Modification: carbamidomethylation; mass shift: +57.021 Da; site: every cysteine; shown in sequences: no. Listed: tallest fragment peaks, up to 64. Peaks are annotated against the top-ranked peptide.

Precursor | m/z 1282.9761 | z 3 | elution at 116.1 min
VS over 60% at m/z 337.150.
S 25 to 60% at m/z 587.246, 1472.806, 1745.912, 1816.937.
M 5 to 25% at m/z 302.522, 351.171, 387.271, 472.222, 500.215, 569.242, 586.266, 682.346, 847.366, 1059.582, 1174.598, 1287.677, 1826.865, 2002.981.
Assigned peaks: 387.271 is y3 +VLR, 1059.582 is y9, 1174.598 is y10 +D, 1287.677 is y11 +L, 1472.806 is y13 +GK, 1745.912 is y16 +GTN[+0.9840], 1816.937 is y17 +A, 2002.981 is y18 +W, 337.150 is b3-NH3, 500.215 is b4-NH3, 586.266 is b5-H2O, 587.246 is b5-NH3, 847.366 is b7-NH3, 1826.865 is b16-H2O, 682.346 is internal-PVEEQV
Possible identities: {"QPQYSPYPVEEQVVSIWAGTN[+0.9840]GKLDTVEVEDVLR": "tentative, 60%"}
Precursor neutral mass: 3845.906 Da

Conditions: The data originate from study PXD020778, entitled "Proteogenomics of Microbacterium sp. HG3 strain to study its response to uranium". The sample was obtained from Microbacterium sp. The sample: strain: HG3. Digestion of the proteins employed trypsin. Spectra were acquired on Q Exactive HF.